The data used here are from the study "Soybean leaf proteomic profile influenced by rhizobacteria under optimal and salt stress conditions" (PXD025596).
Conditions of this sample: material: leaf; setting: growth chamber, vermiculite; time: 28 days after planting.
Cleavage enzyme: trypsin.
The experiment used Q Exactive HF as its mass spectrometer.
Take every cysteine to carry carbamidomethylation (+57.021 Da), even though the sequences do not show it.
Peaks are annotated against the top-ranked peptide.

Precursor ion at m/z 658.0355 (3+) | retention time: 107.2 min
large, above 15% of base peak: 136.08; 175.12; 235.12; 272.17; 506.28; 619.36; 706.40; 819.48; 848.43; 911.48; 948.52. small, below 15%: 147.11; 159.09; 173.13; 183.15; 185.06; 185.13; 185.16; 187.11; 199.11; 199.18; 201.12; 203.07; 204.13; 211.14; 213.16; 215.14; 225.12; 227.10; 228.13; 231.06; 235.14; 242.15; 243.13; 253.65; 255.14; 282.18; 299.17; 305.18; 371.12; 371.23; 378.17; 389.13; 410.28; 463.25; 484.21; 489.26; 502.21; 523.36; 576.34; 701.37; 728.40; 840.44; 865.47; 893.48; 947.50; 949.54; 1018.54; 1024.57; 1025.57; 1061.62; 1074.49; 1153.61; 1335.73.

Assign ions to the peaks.
- y1, 175.12
- y2, 272.17
- y4, 506.28
- y4^2+, 253.65
- y5, 619.36
- y6, 706.40
- y7, 819.48
- y8, 948.52
- b2, 231.06
- b4, 389.13
- b5, 502.21
- b8, 840.44
- b9, 911.48
- b10, 1024.57
- b11, 1153.61
- y2-NH3, 255.14
- y4-NH3, 489.26
- b4-H2O, 371.12
- b5-H2O, 484.21
- b9-H2O, 893.48
- a2, 203.07
- int. LS-CO, 173.13
- int. PL-CO, 183.15
- int. LA, 185.13
- int. LS, 201.12
- int. PL, 211.14
- int. TL, 215.14
- int. IE-H2O, 225.12
- int. PH, 235.12
- int. IE, 243.13
- int. PLA, 282.18
- b10 iso1, 1025.57

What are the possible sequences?
1. DDGTLKPLAIELSLPHPR: 99%

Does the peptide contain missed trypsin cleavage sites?
None present.

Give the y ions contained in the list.
y1, y2, y4, y5, y6, y7 and y8.

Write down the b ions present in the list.
b2, b4, b5, b8, b9, b10 and b11.

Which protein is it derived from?
Lipoxygenase (LOC100802459, I1KH70), residues 467 to 484; number of other genes with the same peptide: 1.